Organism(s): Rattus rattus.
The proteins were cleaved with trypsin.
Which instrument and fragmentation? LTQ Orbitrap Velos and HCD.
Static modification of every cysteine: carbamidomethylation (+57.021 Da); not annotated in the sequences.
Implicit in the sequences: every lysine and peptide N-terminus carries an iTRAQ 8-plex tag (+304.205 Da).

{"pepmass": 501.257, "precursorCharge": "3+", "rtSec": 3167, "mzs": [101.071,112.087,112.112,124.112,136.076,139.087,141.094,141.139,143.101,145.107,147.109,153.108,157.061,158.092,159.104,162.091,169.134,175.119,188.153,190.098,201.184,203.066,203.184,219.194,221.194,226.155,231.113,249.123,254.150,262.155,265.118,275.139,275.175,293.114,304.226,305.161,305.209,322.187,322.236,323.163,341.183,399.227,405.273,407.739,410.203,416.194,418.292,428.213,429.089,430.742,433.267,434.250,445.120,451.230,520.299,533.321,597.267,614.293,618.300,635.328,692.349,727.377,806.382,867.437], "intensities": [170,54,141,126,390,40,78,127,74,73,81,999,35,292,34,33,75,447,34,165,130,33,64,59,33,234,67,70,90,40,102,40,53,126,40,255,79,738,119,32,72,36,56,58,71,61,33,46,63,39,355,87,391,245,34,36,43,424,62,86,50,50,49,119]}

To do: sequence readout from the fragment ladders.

For precursor m/z 501.257 and charge 3+: neutral mass 1500.749 Da.

Series: y; read from: C-terminus; start: water plus a proton (19.018):
y1 175.119: +156.101 = R
y2 322.187: +147.068 = F
y3 451.230: +129.043 = E
y4 614.293: +163.063 = Y
y5 727.377: +113.084 = L/I
y ion 867.437: +140.060 = a gap, left open
Difference between MH+ and the last y ion: 634.32 = a gap, left open

b ladder, read from the N-terminal end, beginning with a proton (1.007):
b1 433.267: +432.260 = Q with the terminal +304.21
b2 520.299: +87.032 = S
b3 635.328: +115.029 = D
b4 692.349: +57.021 = G

From b 692.349, y 727.377 and the neutral mass: 83.04 = T(-18.01)

The peptide matched here is QSDGT[Dehydrated]LYEFR; its mass is calculated as 1500.752 Da. Note that the steps do not separate L from I.

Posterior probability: 90%
Identified fragments:
- 322.19: y2
- 175.12: y1
- 614.29: y4
- 136.08: imm(Y)
- 433.27: b1
- 158.09: y1-17
- 305.16: y2-17
- 451.23: y3
- 101.07: imm(Q)
- 293.11: internal-YE
- 867.44: y7
- 265.12: internal-YE-28
- 254.15: internal-GT[Dehydrated]L
- 635.33: b3
- 305.21: cleaved tag
- 618.30: b3-17
- 405.27: a1
- 112.09: imm(R-17)
- 692.35: b4
- 727.38: y5
- 597.27: y4-17
- 520.30: b2
- 203.07: internal-SD